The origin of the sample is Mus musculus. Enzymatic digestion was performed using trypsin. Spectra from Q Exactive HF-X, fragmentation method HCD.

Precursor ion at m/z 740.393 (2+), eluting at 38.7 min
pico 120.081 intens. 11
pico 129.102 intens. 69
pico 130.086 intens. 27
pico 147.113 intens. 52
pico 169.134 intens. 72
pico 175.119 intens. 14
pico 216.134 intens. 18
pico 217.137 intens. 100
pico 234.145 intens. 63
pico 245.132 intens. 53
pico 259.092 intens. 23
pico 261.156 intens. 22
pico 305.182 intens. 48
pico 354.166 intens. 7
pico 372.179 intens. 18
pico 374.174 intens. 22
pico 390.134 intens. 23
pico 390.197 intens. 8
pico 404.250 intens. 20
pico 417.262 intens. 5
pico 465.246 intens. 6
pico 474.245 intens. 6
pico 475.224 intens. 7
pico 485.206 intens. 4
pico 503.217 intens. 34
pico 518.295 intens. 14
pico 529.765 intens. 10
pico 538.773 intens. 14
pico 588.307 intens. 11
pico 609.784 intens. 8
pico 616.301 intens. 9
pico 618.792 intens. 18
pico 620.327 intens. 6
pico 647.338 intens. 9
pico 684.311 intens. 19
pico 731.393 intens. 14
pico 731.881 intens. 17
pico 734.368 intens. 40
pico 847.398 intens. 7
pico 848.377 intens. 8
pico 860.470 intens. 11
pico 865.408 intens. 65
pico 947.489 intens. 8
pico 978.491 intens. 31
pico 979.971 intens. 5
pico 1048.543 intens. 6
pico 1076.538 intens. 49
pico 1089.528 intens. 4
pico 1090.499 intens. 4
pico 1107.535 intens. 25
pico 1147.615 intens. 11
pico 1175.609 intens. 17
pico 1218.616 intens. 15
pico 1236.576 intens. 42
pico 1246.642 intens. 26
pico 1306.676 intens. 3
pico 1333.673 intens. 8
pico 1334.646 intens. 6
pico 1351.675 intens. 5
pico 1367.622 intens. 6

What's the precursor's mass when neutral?
From (m/z − 1.00728) × 2 we get 1478.771 Da.

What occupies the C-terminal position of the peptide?
Lysine [K].

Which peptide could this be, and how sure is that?
FLRDSQLSEVASK (confidence 0.99)

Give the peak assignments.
[(120.08, "imm. F"), (129.10, "y1-H2O"), (130.09, "y1-NH3"), (147.11, "y1"), (216.13, "y2-H2O"), (234.15, "y2"), (261.16, "b2"), (305.18, "y3"), (404.25, "y4"), (417.26, "b3"), (465.25, "b8-H2O++"), (529.77, "b9-H2O++"), (538.77, "b9++"), (588.31, "b10++"), (620.33, "y6"), (731.39, "prec-H2O++"), (731.88, "prec-NH3++"), (860.47, "b7"), (947.49, "b8"), (1048.54, "a9"), (1076.54, "b9"), (1147.62, "a10"), (1175.61, "b10"), (1246.64, "b11"), (1333.67, "b12")]
Likely interfering peptide: LMEEIMSEKENK, charge 2, m/z 740.85; its peaks: b2 245.13, b3 374.17, y3 390.20, b4 503.22, y4 518.30, b5 616.30, y5 647.34, y6 734.37, y7 865.41, y8 978.49, y9 1107.54, y10 1236.58, y11 1367.62